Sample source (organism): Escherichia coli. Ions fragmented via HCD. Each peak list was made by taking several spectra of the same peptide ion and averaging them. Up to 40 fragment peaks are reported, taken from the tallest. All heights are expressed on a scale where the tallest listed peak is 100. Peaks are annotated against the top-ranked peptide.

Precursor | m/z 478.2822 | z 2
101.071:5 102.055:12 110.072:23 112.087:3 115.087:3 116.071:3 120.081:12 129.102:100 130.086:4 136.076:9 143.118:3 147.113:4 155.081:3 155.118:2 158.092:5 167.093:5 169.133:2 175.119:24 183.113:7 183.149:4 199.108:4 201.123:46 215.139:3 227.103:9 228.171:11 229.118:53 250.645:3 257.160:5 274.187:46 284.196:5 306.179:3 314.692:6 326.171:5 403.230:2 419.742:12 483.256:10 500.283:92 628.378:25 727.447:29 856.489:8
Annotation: 175.119 = y1 | 274.187 = y2 | 403.230 = y3 | 500.283 = y4 | 250.645 = y4²⁺ | 628.378 = y5 | 314.692 = y5²⁺ | 727.447 = y6 | 856.489 = y7 | 229.118 = b2 | 158.092 = y1-NH3 | 257.160 = y2-NH3 | 483.256 = y4-NH3 | 306.179 = y5-NH3²⁺ | 419.742 = y7-H2O²⁺ | 201.123 = a2 | 199.108 = internal-PE-CO | 227.103 = internal-PE | 228.171 = internal-VK | 326.171 = internal-PEV | 102.055 = imm E | 112.087 = imm R-NH3
Possible peptides:
1. VEVKPEVR [high, 99%]
Elemental formula: C42H74N12O13
Monoisotopic mass: 954.5498 Da
Intensity explained: 68%
Protein match: Autonomous glycyl radical cofactor (grcA, P68066)
Position in protein: 59-66
Organism: Escherichia coli
Residues the ladder does not order: none